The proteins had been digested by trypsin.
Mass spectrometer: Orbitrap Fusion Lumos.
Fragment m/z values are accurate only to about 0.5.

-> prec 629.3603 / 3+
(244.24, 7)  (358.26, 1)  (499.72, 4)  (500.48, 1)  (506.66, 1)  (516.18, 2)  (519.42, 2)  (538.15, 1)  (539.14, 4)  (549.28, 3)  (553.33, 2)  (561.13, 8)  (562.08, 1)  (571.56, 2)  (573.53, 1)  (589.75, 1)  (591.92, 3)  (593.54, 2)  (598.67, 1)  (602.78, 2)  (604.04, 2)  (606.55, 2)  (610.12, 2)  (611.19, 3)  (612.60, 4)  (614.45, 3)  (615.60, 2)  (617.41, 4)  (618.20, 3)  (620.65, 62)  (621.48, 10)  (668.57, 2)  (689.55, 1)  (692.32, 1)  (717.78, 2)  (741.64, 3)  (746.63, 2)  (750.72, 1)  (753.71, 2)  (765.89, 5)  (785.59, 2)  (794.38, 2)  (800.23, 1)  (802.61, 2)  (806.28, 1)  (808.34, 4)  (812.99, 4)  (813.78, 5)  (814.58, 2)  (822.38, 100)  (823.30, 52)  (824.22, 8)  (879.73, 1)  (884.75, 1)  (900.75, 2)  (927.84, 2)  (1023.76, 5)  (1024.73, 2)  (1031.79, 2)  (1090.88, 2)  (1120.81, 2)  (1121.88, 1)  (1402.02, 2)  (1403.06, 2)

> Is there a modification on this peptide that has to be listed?
Nope.

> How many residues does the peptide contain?
The peptide has 17 residues.

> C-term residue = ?
Lysine, symbol K.

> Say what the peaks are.
244.24 y(2)
549.28 y(15) 3+
553.33 y(5)-H2O
591.92 y(16) 3+
610.12 b(11) 2+
617.41 b(5)
812.99 b(15)-H2O 2+
822.38 b(15) 2+

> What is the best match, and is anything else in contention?
LKDFLESGTVKPVIDPK
Match probability: 99%

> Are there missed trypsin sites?
Yes, 1; the enzyme did not cut after K2.

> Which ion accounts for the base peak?
mz=822.38; ion=b(15) 2+; description=the first 15 residues (LKDFLESGTVKPVID), charge 2+

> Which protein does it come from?
Enoyl reductase (ER) domain-containing protein (SELMODRAFT_76590, D8QS05), residues 276 to 292; the same sequence is also encoded elsewhere (other genes: 1).